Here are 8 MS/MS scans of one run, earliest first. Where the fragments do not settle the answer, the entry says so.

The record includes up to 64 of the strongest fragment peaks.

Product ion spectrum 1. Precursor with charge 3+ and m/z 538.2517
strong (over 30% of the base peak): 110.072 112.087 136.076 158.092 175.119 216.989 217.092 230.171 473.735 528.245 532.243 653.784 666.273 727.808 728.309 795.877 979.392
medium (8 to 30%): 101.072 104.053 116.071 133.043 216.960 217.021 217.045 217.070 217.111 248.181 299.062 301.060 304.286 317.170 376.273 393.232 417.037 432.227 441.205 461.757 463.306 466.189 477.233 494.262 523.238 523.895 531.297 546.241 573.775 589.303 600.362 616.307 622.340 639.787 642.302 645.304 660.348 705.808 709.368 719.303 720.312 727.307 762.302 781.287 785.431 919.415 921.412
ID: (tmt)-SC(cam)RPTDEAC(cam)MR via the M+1 peak
Confidence: probable
Backbone bonds with an ion: 7 of 10
Assignments: 104.05 M immonium | 112.09 R-NH3 immonium | 133.04 C(cam) immonium | 158.09 y1-NH3 | 175.12 y1 | 230.17 cleaved tag | 317.17 b3²⁺ | 466.19 y3 | 473.74 b6²⁺ | 477.23 b2 | 532.24 precursor-NH3³⁺ | 573.78 b8²⁺ | 616.31 b3-NH3 | 653.78 b9²⁺ | 666.27 y5 | 719.30 b10²⁺ | 781.29 y6 | 979.39 y8

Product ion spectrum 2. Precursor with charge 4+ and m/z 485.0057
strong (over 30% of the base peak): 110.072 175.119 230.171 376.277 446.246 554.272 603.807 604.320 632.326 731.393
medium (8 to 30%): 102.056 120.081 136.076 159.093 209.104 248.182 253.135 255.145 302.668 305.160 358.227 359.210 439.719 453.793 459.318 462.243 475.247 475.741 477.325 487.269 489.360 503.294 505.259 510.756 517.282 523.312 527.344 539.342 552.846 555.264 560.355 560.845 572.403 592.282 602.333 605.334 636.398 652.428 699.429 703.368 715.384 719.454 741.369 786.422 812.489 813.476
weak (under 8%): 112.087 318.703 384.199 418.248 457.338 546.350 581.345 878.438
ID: (tmt)-EQLDAHMELHSQLR via the M+1 peak
Confidence: favoured
Assignments: 102.06 E immonium | 110.07 H immonium | 112.09 R-NH3 immonium | 175.12 y1 | 230.17 cleaved tag | 359.21 b1 | 384.20 y9³⁺ | 462.24 b6²⁺ | 487.27 b2 | 503.29 y4 | 592.28 b8²⁺ | 715.38 b4 | 786.42 b5

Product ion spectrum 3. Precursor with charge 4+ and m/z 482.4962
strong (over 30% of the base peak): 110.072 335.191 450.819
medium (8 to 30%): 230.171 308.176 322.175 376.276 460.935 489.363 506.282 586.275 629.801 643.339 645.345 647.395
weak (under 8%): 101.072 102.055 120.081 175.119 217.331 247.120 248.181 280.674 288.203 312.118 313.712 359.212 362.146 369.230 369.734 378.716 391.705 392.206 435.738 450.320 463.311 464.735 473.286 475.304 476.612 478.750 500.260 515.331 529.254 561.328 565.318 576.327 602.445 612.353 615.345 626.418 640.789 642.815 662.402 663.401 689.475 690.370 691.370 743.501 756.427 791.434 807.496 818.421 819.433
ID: (tmt)-EFHLNESGDPSSK(tmt) with a sodium ion in place of a proton (+21.982 Da) (unlocalised)
Confidence: probable
Assignments: 102.06 E immonium | 110.07 H immonium | 120.08 F immonium | 230.17 cleaved tag | 322.18 b3²⁺ | 359.21 b1 | 376.28 y1 | 378.72 b4²⁺ | 435.74 b5²⁺ | 463.31 y2 | 464.74 y7²⁺ | 500.26 b6²⁺ | 506.28 b2 | 529.25 y8²⁺ | 586.28 y9²⁺ | 615.35 a3 | 640.79 b9²⁺ | 642.82 y10²⁺ | 643.34 b3 | 647.40 y4 | 756.43 b4

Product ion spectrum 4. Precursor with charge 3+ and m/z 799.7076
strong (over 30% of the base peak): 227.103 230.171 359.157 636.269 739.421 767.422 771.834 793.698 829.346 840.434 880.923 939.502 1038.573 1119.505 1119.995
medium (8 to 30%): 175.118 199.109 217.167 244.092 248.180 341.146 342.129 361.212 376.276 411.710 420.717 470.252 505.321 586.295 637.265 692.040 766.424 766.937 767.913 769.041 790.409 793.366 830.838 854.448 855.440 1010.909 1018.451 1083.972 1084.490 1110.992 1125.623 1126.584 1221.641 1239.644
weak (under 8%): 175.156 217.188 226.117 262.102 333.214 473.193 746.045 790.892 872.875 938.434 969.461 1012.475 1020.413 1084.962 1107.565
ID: (tmt)-MC(cam)DNC(cam)C(cam)K(tmt)DDSFEK(tmt) via the M+1 peak
Confidence: secure
Backbone bonds with an ion: 7 of 12
Assignments: 230.17 cleaved tag | 333.21 a1 | 361.21 b1 | 376.28 y1 | 505.32 y2 | 636.27 b3 | 739.42 y4 | 771.83 b8²⁺ | 793.37 precursor-H2O³⁺ | 793.70 precursor-NH3³⁺ | 829.35 b9²⁺ | 854.45 y5 | 880.92 y10²⁺ | 938.43 y11²⁺ | 1018.45 y12²⁺

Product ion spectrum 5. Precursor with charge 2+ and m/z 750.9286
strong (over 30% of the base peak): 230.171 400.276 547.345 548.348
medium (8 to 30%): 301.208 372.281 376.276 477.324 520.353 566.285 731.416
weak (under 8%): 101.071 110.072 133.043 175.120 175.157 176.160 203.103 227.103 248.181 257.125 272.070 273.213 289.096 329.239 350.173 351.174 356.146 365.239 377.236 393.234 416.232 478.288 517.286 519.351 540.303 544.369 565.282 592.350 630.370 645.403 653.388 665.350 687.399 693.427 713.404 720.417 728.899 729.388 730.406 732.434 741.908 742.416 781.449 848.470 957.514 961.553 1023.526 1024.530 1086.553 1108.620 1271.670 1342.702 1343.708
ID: (tmt)-YFIQQDTK(tmt)
Confidence: probable
Backbone bonds with an ion: 7 of 7
Assignments: 101.07 Q immonium | 230.17 cleaved tag | 365.24 a1 | 376.28 y1 | 393.23 b1 | 477.32 y2 | 540.30 b2 | 592.35 y3 | 653.39 b3 | 720.42 y4 | 742.42 precursor-NH3²⁺ | 781.45 b4 | 848.47 y5 | 961.55 y6 | 1024.53 b6 | 1108.62 y7

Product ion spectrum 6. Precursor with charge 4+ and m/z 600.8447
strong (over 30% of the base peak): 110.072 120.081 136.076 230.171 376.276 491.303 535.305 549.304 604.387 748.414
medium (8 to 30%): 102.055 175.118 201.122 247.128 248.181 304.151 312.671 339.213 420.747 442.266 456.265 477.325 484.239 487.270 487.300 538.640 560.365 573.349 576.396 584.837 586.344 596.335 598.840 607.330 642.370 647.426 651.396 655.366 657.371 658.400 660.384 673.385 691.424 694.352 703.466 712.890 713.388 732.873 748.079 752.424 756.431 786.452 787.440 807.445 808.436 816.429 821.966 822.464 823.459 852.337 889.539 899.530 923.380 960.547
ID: no peptide assigned

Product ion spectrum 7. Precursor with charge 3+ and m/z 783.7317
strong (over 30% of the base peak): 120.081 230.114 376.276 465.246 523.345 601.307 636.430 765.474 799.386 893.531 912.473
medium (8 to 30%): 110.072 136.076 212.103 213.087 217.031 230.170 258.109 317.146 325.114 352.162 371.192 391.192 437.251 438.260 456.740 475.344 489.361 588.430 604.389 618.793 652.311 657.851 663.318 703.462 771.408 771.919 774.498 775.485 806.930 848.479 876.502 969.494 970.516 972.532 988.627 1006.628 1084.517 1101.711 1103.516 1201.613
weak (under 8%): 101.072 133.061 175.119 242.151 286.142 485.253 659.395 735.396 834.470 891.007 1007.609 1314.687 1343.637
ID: (tmt)-HLYTLDGGDIINALC(cam)FSPN
Confidence: probable
Backbone bonds with an ion: 8 of 18
Assignments: 110.07 H immonium | 120.08 F immonium | 133.06 y1 | 136.08 Y immonium | 212.10 y2-H2O | 213.09 y2-NH3 | 230.11 y2 | 230.17 cleaved tag | 286.14 internal LDG | 317.15 y3 | 601.31 b9²⁺ | 657.85 b10²⁺ | 771.41 b12²⁺ | 806.93 b13²⁺ | 972.53 b6 | 1201.61 b9 | 1314.69 b10

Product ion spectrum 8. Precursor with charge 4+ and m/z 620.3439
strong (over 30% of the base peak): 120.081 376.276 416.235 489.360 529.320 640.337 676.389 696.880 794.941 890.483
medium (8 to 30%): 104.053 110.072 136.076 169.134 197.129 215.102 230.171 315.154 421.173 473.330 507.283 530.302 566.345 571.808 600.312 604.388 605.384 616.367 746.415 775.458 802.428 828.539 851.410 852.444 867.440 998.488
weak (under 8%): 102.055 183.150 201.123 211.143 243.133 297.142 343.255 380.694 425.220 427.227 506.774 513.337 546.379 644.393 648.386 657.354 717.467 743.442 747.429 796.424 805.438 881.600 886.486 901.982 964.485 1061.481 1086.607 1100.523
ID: none found

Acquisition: The analysed material came from Rattus norvegicus. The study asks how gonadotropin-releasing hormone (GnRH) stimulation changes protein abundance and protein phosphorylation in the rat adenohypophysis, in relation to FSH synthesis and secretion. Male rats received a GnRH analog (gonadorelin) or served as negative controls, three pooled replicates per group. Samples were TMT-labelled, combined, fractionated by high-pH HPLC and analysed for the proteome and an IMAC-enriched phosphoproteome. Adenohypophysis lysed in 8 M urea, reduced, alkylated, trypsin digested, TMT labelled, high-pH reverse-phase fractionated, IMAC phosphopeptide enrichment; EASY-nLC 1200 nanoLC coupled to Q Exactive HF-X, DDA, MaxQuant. Recorded for this sample: material: adenohypophysis; multiplexed conditions: negative control and GnRH (gonadorelin) treated. The digesting enzyme was trypsin. MS/MS fragmentation: HCD.